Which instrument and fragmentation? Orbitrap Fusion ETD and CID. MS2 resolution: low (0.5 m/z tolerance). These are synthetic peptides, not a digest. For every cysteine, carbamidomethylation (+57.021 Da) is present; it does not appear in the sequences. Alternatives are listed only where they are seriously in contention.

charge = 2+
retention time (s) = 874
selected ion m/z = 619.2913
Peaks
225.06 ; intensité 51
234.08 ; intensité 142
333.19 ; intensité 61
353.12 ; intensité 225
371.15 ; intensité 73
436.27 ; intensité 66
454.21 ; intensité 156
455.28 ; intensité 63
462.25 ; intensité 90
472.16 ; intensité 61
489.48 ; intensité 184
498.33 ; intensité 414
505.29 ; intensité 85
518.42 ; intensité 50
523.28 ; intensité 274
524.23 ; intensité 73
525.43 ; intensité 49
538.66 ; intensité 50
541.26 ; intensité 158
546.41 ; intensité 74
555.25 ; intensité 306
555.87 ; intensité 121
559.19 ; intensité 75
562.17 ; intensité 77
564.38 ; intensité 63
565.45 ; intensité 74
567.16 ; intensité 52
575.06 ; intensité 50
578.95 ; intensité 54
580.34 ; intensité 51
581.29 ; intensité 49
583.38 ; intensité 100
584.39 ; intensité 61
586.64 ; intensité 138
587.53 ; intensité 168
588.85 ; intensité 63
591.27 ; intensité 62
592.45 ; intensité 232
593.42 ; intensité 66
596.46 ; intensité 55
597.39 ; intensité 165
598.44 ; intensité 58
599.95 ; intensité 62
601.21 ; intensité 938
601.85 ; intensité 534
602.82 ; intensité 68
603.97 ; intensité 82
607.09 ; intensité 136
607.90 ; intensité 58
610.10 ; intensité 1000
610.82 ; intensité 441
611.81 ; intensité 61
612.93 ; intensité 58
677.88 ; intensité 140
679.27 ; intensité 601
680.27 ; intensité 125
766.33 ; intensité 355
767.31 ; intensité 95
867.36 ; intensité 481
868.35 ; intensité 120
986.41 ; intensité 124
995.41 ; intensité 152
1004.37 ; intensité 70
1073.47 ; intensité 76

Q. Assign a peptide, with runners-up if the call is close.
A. EIQTSGCEVSK (confidence 99%)

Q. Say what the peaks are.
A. 225.06 -> b2-H2O; 234.08 -> y2; 333.19 -> y3; 353.12 -> b3-H2O; 371.15 -> b3; 454.21 -> b4-H2O; 462.25 -> y4; 472.16 -> b4; 498.33 -> y9^2; 541.26 -> b5-H2O; 555.25 -> y10^2; 559.19 -> b5; 610.10 -> prec-H2O^2; 679.27 -> y6; 680.27 -> y6+i; 766.33 -> y7; 767.31 -> y7+i; 867.36 -> y8; 868.35 -> y8+i; 986.41 -> b9-H2O; 995.41 -> y9; 1004.37 -> b9; 1073.47 -> b10-H2O

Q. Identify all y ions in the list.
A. y2, y3, y4, y6, y7, y8, y9 and y10.